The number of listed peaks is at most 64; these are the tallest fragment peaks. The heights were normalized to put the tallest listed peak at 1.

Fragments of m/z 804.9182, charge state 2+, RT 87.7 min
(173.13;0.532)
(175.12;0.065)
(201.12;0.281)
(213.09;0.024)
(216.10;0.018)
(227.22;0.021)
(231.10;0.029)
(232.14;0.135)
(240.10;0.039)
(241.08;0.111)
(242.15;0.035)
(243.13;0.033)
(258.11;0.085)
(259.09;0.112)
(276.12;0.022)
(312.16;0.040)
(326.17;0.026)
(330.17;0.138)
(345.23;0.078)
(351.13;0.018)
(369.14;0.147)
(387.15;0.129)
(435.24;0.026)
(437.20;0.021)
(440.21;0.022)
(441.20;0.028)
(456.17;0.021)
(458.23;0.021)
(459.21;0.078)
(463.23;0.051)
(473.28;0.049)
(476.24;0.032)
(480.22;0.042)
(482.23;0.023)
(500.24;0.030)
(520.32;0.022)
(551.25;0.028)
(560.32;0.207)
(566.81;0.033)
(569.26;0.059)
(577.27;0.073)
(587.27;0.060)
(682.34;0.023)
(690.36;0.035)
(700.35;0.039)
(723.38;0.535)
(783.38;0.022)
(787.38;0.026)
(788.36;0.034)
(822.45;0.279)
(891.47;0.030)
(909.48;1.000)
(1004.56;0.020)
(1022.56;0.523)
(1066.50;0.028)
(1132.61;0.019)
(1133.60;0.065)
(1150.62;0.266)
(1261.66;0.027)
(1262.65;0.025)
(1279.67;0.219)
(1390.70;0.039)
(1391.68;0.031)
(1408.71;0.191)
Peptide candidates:
1. SIEEQLSVYSQIGR | 0.99
PTMs: none | Elemental formula: C69H113N19O25 | Calculated mass: 1607.8155 Da | Mass error: +3.9 ppm | Explained intensity: 91% | Species: Danio rerio | Order taken from the database: S1-I2
Interpreted peaks: 175.12: y_1; 232.14: y_2; 345.23: y_3; 473.28: y_4; 560.32: y_5; 723.38: y_6; 822.45: y_7; 909.48: y_8; 1022.56: y_9; 1150.62: y_10; 1279.67: y_11; 1408.71: y_12; 201.12: b_2; 330.17: b_3; 459.21: b_4; 587.27: b_5; 700.35: b_6; 787.38: b_7; 891.47: y_8-H2O; 1004.56: y_9-H2O; 1132.61: y_10-H2O; 1133.60: y_10-NH3; 566.81: y_10-H2O²⁺; 1261.66: y_11-H2O; 1262.65: y_11-NH3; 1390.70: y_12-H2O; 1391.68: y_12-NH3; 312.16: b_3-H2O; 441.20: b_4-H2O; 569.26: b_5-H2O; 682.34: b_6-H2O; 173.13: a_2; 216.10: SQ internal; 231.10: EE-CO internal; 240.10: EQ-H2O internal; 241.08: EE-H2O internal; 242.15: QL internal; 243.13: IE internal; 258.11: EQ internal; 259.09: EE internal; 369.14: EEQ-H2O internal; 387.15: EEQ internal; 437.20: SVYS internal; 458.23: EQLS internal; 500.24: IEEQ internal

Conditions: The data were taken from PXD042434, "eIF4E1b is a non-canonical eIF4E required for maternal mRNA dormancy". This sample is of Danio rerio origin. The study asks how the germline-specific cap-binding protein eIF4E1b stores and represses maternal mRNAs in zebrafish. Interaction partners were identified by anti-GFP immunoprecipitation with mass spectrometry from oocytes and embryos expressing GFP-tagged eIF4E1b or eIF4E1c, with wild-type lysates as bead controls. TMT proteomics of embryo stages and proteomics of mutant gonads were also performed. The proteins were cleaved with trypsin. The data were collected using HCD fragmentation.